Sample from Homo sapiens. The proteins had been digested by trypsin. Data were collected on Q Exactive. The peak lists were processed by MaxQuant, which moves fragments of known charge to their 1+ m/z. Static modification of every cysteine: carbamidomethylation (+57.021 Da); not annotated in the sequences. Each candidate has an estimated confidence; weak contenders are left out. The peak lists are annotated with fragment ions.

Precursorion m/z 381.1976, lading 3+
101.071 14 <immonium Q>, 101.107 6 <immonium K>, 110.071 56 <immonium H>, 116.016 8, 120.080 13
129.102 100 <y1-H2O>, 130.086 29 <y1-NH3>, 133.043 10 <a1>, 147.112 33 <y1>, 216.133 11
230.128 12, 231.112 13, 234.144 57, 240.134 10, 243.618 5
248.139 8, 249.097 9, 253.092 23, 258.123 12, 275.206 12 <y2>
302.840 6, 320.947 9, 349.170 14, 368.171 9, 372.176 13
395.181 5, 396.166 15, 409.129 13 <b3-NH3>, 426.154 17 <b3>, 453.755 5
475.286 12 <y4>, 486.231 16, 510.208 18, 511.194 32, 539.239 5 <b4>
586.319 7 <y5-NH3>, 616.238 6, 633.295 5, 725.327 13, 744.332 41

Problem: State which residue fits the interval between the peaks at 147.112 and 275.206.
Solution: Taking the difference yields 128.094, in agreement with lysine (K), residue mass 128.095.

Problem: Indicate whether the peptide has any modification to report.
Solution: No modification to report.

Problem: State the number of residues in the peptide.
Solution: The peptide is 9 residues long.

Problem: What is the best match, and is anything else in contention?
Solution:
* CQHLQAEKK, probability 0.99

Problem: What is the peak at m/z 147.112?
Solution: The peak at m/z 147.112 is assigned to y1, which represents the last residue (K), charge 1+.

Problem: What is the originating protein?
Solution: Myosin-9 (MYH9, P35579), residues 931 to 939.

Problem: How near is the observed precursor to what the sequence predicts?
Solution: We calculate m/z 381.1976, so the error is 0.0 ppm.

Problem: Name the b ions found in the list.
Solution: b3 and b4.